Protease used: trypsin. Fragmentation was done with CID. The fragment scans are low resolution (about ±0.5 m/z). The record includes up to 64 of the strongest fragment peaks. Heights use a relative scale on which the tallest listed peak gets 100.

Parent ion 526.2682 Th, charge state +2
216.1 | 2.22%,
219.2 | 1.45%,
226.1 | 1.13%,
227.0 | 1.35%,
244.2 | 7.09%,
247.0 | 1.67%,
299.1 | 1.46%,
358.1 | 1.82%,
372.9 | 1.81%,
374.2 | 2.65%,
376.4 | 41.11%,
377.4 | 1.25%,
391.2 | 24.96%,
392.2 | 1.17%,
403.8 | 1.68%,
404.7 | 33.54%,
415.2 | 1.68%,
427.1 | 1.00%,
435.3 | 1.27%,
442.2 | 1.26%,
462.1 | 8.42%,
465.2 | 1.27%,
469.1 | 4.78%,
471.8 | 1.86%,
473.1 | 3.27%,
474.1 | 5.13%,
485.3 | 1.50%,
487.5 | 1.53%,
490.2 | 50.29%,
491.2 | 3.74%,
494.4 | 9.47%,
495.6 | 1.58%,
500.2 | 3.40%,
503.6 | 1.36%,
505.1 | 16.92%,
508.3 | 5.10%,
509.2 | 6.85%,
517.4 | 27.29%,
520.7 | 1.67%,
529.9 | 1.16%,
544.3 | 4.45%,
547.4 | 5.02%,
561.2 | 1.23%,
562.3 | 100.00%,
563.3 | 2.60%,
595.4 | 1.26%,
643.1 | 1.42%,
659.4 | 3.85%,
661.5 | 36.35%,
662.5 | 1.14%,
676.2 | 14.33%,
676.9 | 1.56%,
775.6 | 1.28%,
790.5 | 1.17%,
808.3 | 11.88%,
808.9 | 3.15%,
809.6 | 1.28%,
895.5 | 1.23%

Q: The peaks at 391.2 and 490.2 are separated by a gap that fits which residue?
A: Gap of 99.0 observed, consistent with residue mass 99.1 for valine (V).

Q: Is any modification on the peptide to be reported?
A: Yes, modified as follows: oxidation on M3 and a TMT 6/10/11-plex tag on K7.

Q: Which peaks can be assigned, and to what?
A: y1 +K(+229.16) = 376.4; y2 +E = 505.1; y3 +G = 562.3; y4 +V = 661.5; y5 +M(+15.99) = 808.3; y5++ = 404.7; b2 +NE = 244.2; b3 +M(+15.99) = 391.2; b4 +V = 490.2; b5 +G = 547.4; b6 +E = 676.2; y3-H2O = 544.3; b3-NH3 = 374.2; b4-NH3 = 473.1; b6-NH3 = 659.4; a2 = 216.1; p-H2O++ = 517.4; y1 isotope = 377.4; b3 isotope = 392.2; b4 isotope = 491.2; y3 isotope = 563.3; y4 isotope = 662.5

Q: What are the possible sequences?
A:
* NEM(+15.99)VGEK(+229.16): near certain